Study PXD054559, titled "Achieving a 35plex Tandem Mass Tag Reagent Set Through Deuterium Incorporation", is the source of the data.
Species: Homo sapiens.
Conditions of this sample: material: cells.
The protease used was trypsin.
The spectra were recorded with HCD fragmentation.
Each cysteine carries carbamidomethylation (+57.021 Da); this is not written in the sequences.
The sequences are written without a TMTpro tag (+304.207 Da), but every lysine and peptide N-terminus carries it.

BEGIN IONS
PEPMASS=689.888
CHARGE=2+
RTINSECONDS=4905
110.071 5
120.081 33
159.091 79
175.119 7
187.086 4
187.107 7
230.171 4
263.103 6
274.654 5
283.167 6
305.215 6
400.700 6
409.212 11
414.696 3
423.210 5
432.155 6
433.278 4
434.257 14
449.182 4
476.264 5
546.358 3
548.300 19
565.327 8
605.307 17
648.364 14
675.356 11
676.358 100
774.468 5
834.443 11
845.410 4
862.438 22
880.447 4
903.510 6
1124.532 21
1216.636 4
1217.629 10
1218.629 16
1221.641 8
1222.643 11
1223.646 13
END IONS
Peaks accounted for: y1 = 175.12, y4 = 476.26, y5 = 605.31, b2 = 546.36, b4 = 774.47, b5 = 903.51, intact tag = 305.22
Peptide call: QLLDELMGR
Posterior probability: 85%
Modified residues: only the fixed ones
Monoisotopic mass: 1377.7611 Da
Backbone bonds with an ion: 4 of 8
Protein: Luc7-like protein 3 (LUC7L3, O95232)
Neutral mass: 1377.761 Da
Residues the ladder does not order: Q1-L2, L3-D4, L6-G8